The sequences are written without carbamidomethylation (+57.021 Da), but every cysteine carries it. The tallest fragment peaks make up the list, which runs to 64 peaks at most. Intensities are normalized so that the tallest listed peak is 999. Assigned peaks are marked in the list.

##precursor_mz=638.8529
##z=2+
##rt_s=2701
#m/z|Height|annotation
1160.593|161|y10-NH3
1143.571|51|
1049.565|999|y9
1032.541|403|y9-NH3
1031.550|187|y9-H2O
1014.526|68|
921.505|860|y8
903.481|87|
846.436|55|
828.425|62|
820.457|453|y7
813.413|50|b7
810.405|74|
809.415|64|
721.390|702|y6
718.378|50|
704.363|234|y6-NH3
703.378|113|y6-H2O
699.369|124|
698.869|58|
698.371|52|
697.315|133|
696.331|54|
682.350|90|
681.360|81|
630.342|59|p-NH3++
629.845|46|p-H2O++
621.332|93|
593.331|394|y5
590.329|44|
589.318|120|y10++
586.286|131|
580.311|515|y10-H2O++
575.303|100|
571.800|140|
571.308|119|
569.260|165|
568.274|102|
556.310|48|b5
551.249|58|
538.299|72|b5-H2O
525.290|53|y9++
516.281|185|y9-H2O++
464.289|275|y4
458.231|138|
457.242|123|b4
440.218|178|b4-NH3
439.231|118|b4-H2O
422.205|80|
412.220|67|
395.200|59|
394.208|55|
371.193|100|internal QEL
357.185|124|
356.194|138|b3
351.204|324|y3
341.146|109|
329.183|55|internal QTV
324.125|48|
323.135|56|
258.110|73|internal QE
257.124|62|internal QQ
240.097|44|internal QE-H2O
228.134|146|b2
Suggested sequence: VQQTVQELFGK
Reliability: secure
Elemental formula: C57H93N15O18; Monoisotopic mass: 1275.6823 Da; Backbone bonds with an ion: 8 of 10; Observed mass: 1275.691 Da; Order not fixed by the main ion series: F9-K11

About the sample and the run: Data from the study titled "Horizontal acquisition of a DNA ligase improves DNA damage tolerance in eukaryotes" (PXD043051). The biological material was derived from Adineta vaga. Conditions of this sample: material: whole animal soluble protein extract. Proteins were digested with trypsin. Measurements were performed with timsTOF Pro as the instrument.